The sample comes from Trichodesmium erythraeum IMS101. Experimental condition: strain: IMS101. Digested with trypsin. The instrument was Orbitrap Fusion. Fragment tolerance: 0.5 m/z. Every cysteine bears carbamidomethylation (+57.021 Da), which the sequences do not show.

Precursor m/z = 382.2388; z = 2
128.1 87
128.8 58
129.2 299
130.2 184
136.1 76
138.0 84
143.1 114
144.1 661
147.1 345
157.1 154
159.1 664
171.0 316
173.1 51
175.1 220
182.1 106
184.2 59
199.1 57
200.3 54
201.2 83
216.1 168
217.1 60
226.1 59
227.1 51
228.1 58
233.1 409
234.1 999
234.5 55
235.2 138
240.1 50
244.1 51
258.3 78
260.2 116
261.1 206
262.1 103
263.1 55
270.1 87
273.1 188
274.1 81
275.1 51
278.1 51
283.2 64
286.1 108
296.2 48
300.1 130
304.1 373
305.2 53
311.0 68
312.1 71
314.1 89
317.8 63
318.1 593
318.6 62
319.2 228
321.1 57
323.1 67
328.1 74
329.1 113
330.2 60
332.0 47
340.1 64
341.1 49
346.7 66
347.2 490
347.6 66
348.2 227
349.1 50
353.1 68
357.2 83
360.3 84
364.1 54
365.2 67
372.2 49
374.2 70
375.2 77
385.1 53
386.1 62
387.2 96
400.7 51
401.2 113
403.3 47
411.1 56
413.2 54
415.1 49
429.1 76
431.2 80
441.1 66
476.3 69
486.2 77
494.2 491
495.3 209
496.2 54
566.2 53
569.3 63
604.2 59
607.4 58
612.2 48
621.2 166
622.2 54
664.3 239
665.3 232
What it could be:
- VGIFLSK [high]
Cleavages seen: 6 of 6
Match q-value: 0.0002
Source protein: SxtJ (Tery_1684, Q114W9)
Taxon: Trichodesmium erythraeum
Order taken from the database: none
Peak labels: a2 or y1-H2O at 129.2, y1 at 147.1, b2 at 157.1, y2-H2O at 216.1, y2 at 234.1, b3 at 270.1, y5 2+ at 304.1, y3-H2O at 329.1, y3 at 347.2, y4-H2O at 476.3, y4 at 494.2, y4 M+1 at 495.3, y5 at 607.4, y6 at 664.3